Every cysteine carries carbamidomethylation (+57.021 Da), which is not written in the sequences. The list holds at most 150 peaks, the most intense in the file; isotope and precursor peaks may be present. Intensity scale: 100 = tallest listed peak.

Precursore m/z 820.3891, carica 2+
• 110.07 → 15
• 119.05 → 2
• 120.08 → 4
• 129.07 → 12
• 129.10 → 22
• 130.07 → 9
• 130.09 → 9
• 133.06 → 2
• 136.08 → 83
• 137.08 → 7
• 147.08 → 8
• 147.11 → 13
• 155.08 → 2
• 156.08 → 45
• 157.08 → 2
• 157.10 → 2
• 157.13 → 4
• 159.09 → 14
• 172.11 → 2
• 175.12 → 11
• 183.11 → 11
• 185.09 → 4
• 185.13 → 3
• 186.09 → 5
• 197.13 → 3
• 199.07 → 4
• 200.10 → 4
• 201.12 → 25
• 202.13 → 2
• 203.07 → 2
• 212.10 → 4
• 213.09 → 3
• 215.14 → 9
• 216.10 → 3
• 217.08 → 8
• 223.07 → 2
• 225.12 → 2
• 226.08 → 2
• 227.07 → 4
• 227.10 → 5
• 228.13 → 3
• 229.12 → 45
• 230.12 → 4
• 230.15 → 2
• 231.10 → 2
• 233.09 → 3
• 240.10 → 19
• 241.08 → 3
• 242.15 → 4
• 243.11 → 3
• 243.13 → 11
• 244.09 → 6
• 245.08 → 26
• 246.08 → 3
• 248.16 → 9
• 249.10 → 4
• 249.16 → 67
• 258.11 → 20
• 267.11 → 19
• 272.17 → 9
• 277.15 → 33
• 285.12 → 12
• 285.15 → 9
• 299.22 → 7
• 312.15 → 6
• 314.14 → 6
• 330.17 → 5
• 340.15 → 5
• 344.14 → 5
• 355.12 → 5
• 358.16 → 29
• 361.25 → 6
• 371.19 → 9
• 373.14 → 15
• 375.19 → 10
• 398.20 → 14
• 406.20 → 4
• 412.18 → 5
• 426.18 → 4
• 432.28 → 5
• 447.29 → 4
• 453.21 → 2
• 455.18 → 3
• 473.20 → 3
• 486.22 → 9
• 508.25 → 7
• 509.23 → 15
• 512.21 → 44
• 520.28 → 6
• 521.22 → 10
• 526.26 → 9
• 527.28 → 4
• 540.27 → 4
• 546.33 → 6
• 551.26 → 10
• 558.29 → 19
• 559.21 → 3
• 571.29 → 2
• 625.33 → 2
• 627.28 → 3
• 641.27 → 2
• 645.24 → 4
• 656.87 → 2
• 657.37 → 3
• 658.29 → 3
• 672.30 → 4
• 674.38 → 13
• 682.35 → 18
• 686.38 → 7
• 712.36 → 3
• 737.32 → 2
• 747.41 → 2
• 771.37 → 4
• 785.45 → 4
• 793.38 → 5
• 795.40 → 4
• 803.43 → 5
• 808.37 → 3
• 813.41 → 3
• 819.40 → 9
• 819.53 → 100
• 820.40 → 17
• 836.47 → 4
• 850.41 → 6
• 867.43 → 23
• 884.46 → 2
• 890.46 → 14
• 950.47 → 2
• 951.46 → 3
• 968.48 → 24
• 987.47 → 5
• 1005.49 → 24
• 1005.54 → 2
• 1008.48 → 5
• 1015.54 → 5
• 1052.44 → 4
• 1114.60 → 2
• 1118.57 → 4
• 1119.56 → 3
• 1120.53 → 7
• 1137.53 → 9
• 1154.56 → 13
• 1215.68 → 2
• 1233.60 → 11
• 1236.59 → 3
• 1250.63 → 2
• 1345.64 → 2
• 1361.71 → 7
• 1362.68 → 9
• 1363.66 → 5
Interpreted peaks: 156.08: y1, 285.12: y2, 398.20: y3, 526.26: y4, 625.33: y5, 682.35: y6, 867.43: y8, 968.48: y9, 1154.56: y10, 229.12: b2, 358.16: b3, 486.22: b4, 672.30: b5, 267.11: y2-H2O, 508.25: y4-H2O, 509.23: y4-NH3, 793.38: y7-NH3, 850.41: y8-NH3, 950.47: y9-H2O, 951.46: y9-NH3, 1137.53: y10-NH3, 340.15: b3-H2O, 201.12: a2, 330.17: a3, 243.11: int(GQG), 285.15: int(QGV), 355.12: int(DEQ-H2O), 371.19: int(QLE), 373.14: int(DEQ), 559.21: int(DEQW), 110.07: imm H, 159.09: imm W, 157.08: y1 isotope, 202.13: a2 isotope, 230.12: b2 isotope
Suggested sequence: LDEQWTGQGVQLEH, probability 99%
Formula: C71H106N20O25
Precursor mass error: -0.1 ppm
Intensity explained: 30%
Backbone bonds with an ion: 11 of 13
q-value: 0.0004
Observed mass: 1638.764 Da
Order not fixed by the main ion series: L1-D2, G7-Q8

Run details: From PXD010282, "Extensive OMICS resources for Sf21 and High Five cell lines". Species in the dataset: Spodoptera frugiperda and Trichoplusia ni. Sample conditions: strain: Sf21; material: cells; extract: tryptic peptides, high pH reversed-phase prefractionated; method: MaxQuant Andromeda peak list, HCD FTMS. Proteins were proteolysed with trypsin. Charge deconvolution was applied to those fragments whose charge was readable.